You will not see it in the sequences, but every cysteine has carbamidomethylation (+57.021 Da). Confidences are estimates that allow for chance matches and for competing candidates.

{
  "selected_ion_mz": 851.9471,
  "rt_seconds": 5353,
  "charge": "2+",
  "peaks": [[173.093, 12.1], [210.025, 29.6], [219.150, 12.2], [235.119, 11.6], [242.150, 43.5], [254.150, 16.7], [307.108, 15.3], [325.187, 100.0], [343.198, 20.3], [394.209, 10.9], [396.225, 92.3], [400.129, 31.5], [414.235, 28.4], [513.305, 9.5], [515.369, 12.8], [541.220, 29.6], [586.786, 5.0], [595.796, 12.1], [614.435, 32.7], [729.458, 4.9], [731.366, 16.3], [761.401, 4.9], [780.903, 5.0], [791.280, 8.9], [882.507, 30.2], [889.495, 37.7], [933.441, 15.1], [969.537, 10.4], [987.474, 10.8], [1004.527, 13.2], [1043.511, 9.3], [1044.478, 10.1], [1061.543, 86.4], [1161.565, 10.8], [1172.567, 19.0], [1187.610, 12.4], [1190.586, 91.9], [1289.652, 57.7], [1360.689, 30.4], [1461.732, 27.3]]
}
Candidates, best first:
#1 [Carbamyl]-VVTAVEGDCDVVLRK: 0.85
#2 none of these: 0.15
Molecular formula: C71H123N21O25S
Precursor mass error: +4.5 ppm
Share of listed intensity explained: 73%
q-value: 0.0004
Protein's organism: Salmo salar
Observed mass: 1701.880 Da
Order not shown by the fragments: V12-K15
Identified fragments: 173.09: internal TA, 242.15: b2, 325.19: b3-H2O, 343.20: b3, 396.23: b4-H2O, 414.24: b4, 513.31: b5, 515.37: y4, 586.79: y10-H2O++, 595.80: y10++, 614.44: y5, 729.46: y6, 731.37: y13++, 780.90: y14++, 889.50: y7, 1004.53: y8, 1061.54: y9, 1172.57: y10-H2O, 1190.59: y10, 1289.65: y11, 1360.69: y12, 1461.73: y13

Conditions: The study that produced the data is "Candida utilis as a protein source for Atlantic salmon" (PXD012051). The biological source of the sample is Salmo salar. Recorded for this sample: material: blood plasma. The peptides result from digestion with trypsin. Source instrument: Q Exactive.